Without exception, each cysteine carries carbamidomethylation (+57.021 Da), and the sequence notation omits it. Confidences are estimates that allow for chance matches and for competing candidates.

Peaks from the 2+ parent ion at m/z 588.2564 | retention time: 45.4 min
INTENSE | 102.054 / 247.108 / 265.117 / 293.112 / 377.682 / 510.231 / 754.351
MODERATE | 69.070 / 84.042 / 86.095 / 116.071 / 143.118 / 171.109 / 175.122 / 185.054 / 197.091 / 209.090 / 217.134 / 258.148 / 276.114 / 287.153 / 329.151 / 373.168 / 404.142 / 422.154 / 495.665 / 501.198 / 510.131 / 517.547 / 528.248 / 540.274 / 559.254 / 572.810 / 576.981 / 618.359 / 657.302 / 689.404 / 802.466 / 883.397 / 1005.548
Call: EYEPFGYDR (99%)
Modifications: none
Elemental formula: C54H70N12O18
Measured neutral mass: 1174.498 Da
Residues the ladder does not order: E1-Y2, G6-D8
Peak annotations: y6++ at 377.682; y6 at 754.351; y4 at 510.231; b2 at 293.112; a1 at 102.054; a2 at 265.117; y4-NH3++ at 247.108; y5 at 657.302; y7 at 883.397; b3-H2O at 404.142; b3 at 422.154; y5++ at 329.151; y1 at 175.122; b4-H2O at 501.198

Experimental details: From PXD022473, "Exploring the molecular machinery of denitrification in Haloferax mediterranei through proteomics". Taxonomy: Haloferax mediterranei ATCC 33500. Enzymatic digestion was performed using trypsin. Peptide fragmentation: CID.